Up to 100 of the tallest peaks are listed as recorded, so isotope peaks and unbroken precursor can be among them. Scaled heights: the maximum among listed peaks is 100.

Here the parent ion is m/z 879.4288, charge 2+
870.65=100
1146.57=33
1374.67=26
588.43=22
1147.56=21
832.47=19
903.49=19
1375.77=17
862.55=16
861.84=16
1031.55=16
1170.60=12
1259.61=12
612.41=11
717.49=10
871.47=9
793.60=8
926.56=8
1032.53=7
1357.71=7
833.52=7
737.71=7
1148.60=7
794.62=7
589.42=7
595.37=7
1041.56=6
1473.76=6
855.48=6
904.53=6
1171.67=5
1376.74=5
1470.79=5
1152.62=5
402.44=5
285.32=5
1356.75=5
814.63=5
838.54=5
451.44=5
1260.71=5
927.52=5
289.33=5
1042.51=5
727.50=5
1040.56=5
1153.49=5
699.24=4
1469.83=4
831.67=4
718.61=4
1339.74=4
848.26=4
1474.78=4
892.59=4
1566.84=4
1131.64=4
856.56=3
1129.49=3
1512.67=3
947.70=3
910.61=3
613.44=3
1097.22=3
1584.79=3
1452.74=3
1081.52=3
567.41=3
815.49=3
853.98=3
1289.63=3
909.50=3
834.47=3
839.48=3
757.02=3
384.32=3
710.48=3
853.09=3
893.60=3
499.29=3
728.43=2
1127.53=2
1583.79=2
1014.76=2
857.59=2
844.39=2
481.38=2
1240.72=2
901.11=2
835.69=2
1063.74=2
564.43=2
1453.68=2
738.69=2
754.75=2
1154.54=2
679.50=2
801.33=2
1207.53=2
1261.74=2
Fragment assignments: 289.33 (y2 +NR); 402.44 (y3 +L); 588.43 (y4 +W); 717.49 (y5 +E); 832.47 (y6 +D); 903.49 (y7 +A); 1031.55 (y8 +Q); 1146.57 (y9 +D); 1259.61 (y10 +I); 1374.67 (y11 +D); 1473.76 (y12 +V); 285.32 (b3 +GNI); 499.29 (b5 +VD); 612.41 (b6 +I); 727.50 (b7 +D); 855.48 (b8 +Q); 926.56 (b9 +A); 1041.56 (b10 +D); 1170.60 (b11 +E); 1469.83 (b13 +WL); 1583.79 (b14 +N); 1357.71 (y11-NH3); 481.38 (b5-H2O); 595.37 (b6-NH3); 710.48 (b7-NH3); 838.54 (b8-NH3); 909.50 (b9-NH3); 1152.62 (b11-H2O); 1339.74 (b12-NH3); 1452.74 (b13-NH3); 1566.84 (b14-NH3); 870.65 (p-H2O^2+); 589.42 (y4 M+1); 613.44 (b6 M+1); 718.61 (y5 M+1); 728.43 (b7 M+1); 833.52 (y6 M+1); 839.48 (b8-NH3 M+1); 856.56 (b8 M+1); 904.53 (y7 M+1); 927.52 (b9 M+1); 1032.53 (y8 M+1); 1042.51 (b10 M+1); 1147.56 (y9 M+1); 1171.67 (b11 M+1); 1260.71 (y10 M+1); 1375.77 (y11 M+1); 1453.68 (b13-NH3 M+1); 1474.78 (y12 M+1); 1584.79 (b14 M+1)
Best candidate: GNIVDIDQADEWLNR (0.99)
PTMs: none
Calculated monoisotopic mass: 1756.8380 Da
Mass error: +2.9 ppm
Explained intensity: 71%
Bonds covered: 12 of 14
Measured neutral mass: 1756.843 Da
Order taken from the database: G1-I3

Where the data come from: Organisms in this study: Bathymodiolus thermophilus and Bathymodiolus azoricus. Recorded for this sample: material: gill tissue. Digestion protease: trypsin. The fragment scans are low resolution (about ±0.5 m/z).